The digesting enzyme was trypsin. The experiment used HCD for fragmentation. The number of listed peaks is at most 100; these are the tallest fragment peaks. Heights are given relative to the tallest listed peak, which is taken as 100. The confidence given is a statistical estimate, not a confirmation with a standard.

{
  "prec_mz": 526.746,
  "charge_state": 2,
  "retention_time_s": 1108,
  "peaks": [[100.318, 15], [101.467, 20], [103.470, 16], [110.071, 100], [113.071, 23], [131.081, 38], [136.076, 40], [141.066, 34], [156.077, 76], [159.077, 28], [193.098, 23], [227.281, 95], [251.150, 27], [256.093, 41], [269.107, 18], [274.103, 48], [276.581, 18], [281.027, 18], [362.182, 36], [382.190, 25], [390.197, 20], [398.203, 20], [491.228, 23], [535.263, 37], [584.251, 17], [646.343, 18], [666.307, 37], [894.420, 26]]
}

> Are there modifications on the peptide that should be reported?
No reportable modification.

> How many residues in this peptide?
The peptide has 9 residues.

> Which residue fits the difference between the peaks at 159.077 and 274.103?
Taking the difference yields 115.026, in agreement with aspartate (D), residue mass 115.027.

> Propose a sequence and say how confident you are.
  ASDLMHLEH (99%)

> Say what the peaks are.
y1 (156.077), y3 (398.203), y4 (535.263), y5 (666.307), y6^2 (390.197), y7 (894.420), y8^2 (491.228), b2 (159.077), b3 (274.103), b2-H2O (141.066), b3-H2O (256.093), a2 (131.081), int(HL) (251.150), int(MH) (269.107), int(LMH) (382.190), imm H (110.071)

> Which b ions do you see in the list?
b2 and b3.